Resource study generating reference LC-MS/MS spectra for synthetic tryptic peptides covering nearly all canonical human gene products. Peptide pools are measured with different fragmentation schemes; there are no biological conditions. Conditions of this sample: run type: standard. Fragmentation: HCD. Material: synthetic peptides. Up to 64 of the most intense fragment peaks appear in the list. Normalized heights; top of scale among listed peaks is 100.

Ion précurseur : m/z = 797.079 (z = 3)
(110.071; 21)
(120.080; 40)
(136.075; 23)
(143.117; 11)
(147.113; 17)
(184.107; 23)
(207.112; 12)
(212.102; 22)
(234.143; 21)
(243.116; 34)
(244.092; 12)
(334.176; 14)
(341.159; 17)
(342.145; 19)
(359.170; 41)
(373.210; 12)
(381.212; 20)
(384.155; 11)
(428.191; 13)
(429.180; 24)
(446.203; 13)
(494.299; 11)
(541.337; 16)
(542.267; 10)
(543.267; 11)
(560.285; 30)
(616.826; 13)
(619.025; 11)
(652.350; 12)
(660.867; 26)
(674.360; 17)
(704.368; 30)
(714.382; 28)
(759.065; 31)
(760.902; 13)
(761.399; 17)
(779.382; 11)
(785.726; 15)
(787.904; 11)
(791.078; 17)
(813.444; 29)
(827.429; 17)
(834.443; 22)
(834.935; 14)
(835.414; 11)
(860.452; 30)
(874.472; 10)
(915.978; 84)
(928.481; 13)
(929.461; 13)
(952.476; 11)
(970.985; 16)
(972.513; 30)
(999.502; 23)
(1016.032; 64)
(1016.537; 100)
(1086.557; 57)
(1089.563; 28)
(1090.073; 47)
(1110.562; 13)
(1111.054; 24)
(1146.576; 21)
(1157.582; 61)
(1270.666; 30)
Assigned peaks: [(147.113, "y1 +K"), (234.143, "y2 +S"), (381.212, "y3 +F"), (494.299, "y4 +L"), (714.382, "y6 +GY"), (813.444, "y7 +V"), (928.481, "y8 +D"), (999.502, "y9 +A"), (1086.557, "y10 +S"), (1157.582, "y11 +A"), (1270.666, "y12 +L"), (704.368, "y13²⁺ +H"), (760.902, "y14²⁺ +L"), (834.443, "y15²⁺ +F"), (915.978, "y16²⁺ +Y"), (972.513, "y17²⁺ +I"), (1016.032, "y18²⁺ +S"), (1089.563, "y19²⁺ +F"), (759.065, "y20³⁺ +P"), (212.102, "b2 +NP"), (359.170, "b3 +F"), (446.203, "b4 +S"), (560.285, "b9²⁺"), (616.826, "b10²⁺ +L"), (652.350, "b11²⁺ +A"), (341.159, "b3-H2O"), (342.145, "b3-NH3"), (428.191, "b4-H2O"), (429.180, "b4-NH3"), (542.267, "b5-NH3"), (184.107, "a2"), (791.078, "precursor-H2O³⁺"), (334.176, "internal GYL"), (110.071, "immonium H"), (120.080, "immonium F"), (136.075, "immonium Y"), (761.399, "y14²⁺+i"), (1016.537, "y18²⁺+i"), (1090.073, "y19²⁺+i")]
Peptide: NPFSIYFLHLASADVGYLFSK, probability 99%
Modifications: none
Share of listed intensity explained: 74%
Backbone bonds with an ion: 19 of 20
Precursor neutral mass: 2388.215 Da
Residues whose order the peaks leave open: G16-Y17